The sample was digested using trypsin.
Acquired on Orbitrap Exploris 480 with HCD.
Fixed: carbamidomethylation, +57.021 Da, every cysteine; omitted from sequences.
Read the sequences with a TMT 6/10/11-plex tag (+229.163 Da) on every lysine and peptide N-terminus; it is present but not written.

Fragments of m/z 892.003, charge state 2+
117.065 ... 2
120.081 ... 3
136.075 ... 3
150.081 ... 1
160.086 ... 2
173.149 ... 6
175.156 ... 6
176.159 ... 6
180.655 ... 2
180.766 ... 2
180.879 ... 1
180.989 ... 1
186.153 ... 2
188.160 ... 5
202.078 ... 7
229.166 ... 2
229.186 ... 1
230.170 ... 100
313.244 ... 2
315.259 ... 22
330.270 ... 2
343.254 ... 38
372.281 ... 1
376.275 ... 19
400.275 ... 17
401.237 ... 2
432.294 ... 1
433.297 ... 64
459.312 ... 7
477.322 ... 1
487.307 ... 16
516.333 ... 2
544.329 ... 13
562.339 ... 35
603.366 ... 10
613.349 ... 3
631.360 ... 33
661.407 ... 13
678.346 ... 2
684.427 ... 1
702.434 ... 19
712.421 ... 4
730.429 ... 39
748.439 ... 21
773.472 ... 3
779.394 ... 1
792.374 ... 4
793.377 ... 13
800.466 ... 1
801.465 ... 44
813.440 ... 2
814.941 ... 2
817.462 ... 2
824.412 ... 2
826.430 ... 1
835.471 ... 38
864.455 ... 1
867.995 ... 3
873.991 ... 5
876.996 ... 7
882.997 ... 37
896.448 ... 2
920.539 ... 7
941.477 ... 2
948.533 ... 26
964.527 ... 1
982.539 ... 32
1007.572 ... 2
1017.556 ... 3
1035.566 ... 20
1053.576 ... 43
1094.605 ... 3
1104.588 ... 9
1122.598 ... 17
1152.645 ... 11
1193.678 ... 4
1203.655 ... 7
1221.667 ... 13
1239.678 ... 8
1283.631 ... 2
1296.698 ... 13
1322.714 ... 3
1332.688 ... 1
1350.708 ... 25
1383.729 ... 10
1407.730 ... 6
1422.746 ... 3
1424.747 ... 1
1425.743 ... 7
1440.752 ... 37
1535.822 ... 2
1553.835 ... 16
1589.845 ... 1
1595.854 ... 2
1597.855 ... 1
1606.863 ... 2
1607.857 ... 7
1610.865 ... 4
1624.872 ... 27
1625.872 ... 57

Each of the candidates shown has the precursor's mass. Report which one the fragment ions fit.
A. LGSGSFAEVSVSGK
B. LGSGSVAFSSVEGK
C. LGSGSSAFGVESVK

Candidate B, LGSGSVAFSSVEGK. Matched b and y fragment ions: 14 for A, 26 for B and 12 for C.

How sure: 99%
Annotation: 120.081 immonium F | 230.170 intact tag | 315.259 a1 | 343.254 b1 | 372.281 a2 | 376.275 y1 | 400.275 b2 | 433.297 y2 | 459.312 a3 | 487.307 b3 | 516.333 a4 | 544.329 b4 | 562.339 y3 | 603.366 a5 | 613.349 b5-H2O | 631.360 b5 | 661.407 y4 | 702.434 a6 | 712.421 b6-H2O | 730.429 b6 | 748.439 y5 | 773.472 a7 | 801.465 b7 | 817.462 y6-H2O | 835.471 y6 | 882.997 precursor-H2O++ | 920.539 a8 | 948.533 b8 | 964.527 y7-H2O | 982.539 y7 | 1007.572 a9 | 1017.556 b9-H2O | 1035.566 b9 | 1053.576 y8 | 1094.605 a10 | 1104.588 b10-H2O | 1122.598 b10 | 1152.645 y9 | 1193.678 a11 | 1203.655 b11-H2O | 1221.667 b11 | 1239.678 y10 | 1296.698 y11 | 1322.714 a12 | 1332.688 b12-H2O | 1350.708 b12 | 1383.729 y12 | 1407.730 b13 | 1422.746 y13-H2O | 1440.752 y13